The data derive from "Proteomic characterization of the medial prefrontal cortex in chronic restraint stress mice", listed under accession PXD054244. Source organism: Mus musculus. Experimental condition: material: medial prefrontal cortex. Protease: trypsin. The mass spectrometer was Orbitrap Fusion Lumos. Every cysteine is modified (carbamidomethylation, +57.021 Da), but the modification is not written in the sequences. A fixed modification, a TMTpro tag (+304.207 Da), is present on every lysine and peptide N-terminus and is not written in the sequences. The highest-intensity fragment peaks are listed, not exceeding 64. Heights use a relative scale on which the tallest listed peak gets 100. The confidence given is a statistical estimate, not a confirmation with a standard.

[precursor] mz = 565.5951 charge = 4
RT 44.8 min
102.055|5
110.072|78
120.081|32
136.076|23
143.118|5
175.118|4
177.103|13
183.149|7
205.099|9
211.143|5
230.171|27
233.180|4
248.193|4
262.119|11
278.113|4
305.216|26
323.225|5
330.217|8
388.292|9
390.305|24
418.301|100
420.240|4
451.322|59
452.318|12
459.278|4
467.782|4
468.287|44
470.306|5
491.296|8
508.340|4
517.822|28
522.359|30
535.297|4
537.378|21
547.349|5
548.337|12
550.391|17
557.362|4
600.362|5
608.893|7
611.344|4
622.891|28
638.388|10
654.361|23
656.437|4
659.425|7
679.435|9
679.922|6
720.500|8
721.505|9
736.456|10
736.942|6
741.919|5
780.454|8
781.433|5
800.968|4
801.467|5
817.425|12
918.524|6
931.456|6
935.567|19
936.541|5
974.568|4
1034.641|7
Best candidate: RLVFDVPLLNEHAK [99%]
Mods: only the fixed ones; Chemical formula: C92[13C]14H173N23[15N]4O26; Monoisotopic mass: 2258.3396 Da; Error: +5.2 ppm; Matched intensity: 46%; Bonds covered: 8 of 13; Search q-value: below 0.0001; Source protein: Ryanodine receptor 2 (Ryr2, E9Q401); Observed mass: 2258.351 Da; Stretches of unproven order: R1-D5, P7-L8
Fragment matches: imm. E = 102.055, imm. H = 110.072, imm. F = 120.081, int(PL-CO) = 183.149, int(PL) = 211.143, intact tag = 305.216, y3(2+) = 330.217, y1 = 451.322, b5-H2O(2+) = 459.278, b5(2+) = 468.287, b6(2+) = 517.822, y2 = 522.359, b8(2+) = 622.891, y3 = 659.425, b9(2+) = 679.435, b10(2+) = 736.456, b5 = 935.567, b6 = 1034.641